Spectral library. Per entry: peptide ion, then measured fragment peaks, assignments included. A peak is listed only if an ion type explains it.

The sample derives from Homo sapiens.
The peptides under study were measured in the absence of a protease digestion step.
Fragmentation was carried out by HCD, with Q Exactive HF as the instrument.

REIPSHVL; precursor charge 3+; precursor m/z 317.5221
70.0664: 34 Imm-P
72.0821: 12 Imm-V
86.0978: 100 Imm-L/I
110.0726: 25 Imm-H
112.0883: 3 Imm-R-NH3
132.1033: 5 y1
209.1414: 4 internal-HV-CO
225.1003: 16 internal-SH
237.1368: 7 internal-HV
258.1586: 15 a2
269.1264: 4 b2-NH3
276.6631: 11 y5^2
286.1534: 78 b2
304.1431: 11 internal-PSH-H2O
306.1593: 3 internal-SHV-H2O
322.1537: 16 internal-PSH
324.1696: 8 internal-SHV
368.2322: 5 y3
371.2434: 15 a3
399.2388: 9 b3
421.2228: 9 internal-PSHV
455.2652: 5 y4
552.3184: 8 y5
Match confidence: near certain

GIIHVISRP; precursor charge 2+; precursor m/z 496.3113
70.0664: 31 Imm-P
72.0821: 59 Imm-V
86.0977: 100 Imm-L/I
110.0726: 53 Imm-H
143.1192: 30 a2
171.1144: 28 b2
173.1301: 14 internal-IS-CO
201.1251: 11 internal-IS
209.1414: 8 internal-HV-CO
223.1572: 6 internal-IH-CO
237.1362: 12 internal-HV
251.1523: 16 internal-IH
350.2207: 4 internal-IHV
354.7141: 83 y6^2
393.2650: 6 a4
411.2566: 27 y7^2
421.2602: 9 b4
472.2919: 32 y4
571.3608: 51 y5
708.4213: 42 y6
821.5070: 12 y7
Match confidence: near certain